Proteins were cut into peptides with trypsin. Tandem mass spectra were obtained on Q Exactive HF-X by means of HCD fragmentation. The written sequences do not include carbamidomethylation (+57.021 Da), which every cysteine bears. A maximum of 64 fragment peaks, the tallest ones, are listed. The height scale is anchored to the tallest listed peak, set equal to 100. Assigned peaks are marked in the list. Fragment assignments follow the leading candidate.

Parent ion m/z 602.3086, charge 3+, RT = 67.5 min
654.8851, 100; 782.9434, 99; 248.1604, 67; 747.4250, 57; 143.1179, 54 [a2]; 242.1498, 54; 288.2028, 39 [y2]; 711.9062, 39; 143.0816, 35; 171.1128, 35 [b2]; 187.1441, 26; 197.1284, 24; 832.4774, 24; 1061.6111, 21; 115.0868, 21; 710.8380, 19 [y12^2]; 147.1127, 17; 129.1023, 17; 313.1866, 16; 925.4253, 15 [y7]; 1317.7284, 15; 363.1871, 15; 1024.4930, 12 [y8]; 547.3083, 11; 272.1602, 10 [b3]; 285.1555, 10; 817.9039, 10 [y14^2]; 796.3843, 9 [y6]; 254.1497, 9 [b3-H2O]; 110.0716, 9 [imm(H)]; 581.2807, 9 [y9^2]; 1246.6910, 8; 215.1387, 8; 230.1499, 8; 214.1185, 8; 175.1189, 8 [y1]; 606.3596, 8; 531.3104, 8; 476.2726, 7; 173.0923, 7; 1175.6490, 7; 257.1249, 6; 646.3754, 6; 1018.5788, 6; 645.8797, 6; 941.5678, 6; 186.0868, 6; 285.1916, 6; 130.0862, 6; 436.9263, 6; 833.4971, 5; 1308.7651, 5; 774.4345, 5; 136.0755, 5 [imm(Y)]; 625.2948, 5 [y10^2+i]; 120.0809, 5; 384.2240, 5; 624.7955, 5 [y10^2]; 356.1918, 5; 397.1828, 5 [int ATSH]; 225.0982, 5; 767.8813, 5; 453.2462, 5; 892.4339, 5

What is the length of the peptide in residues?
Peptide length = 16 residues.

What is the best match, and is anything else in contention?
GITIATSHVEYETDLR
Reliability: 99%
Probably mixed in: AAVAANPGGRPLAIALDTK (3+), giving b2 143.08; y1 147.11; b3 242.15; y2 248.16; b4 313.19; y3 363.19; b5 384.22; y4 476.27; y5 547.31; y9 941.57; y13 1308.77